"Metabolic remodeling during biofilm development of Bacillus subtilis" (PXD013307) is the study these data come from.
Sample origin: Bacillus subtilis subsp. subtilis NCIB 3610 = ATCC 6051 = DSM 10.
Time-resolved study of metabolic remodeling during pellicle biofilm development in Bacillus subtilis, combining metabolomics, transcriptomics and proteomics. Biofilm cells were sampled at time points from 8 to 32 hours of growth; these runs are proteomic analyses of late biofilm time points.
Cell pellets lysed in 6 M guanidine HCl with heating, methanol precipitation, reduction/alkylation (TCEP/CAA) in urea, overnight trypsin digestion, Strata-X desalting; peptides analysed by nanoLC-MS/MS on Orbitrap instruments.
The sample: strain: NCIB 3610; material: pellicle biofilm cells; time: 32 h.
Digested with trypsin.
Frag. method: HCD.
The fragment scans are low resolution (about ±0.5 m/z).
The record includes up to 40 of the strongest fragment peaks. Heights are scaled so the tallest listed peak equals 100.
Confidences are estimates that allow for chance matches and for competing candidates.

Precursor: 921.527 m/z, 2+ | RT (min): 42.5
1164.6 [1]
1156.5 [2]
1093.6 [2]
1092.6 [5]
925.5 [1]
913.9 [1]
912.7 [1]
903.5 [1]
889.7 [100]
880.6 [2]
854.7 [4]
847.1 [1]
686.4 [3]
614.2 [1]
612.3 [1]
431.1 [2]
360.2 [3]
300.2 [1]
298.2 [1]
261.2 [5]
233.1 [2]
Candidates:
  FLVAVRPGLM[+15.9949]QPSLAAR (confidence 90%)
Modified residues: oxidation on M10 | Elemental formula: C83H140N24O21S | Monoisotopic mass: 1841.0346 Da | Protein: Alkanesulfonate monooxygenase (ssuD, P40402) | Taxon: Bacillus subtilis
Identified fragments: {"y8": 889.7, "b2 +FL": 261.2, "b3 +V": 360.2, "b4 +A": 431.1, "b6 +VR": 686.4, "a2": 233.1}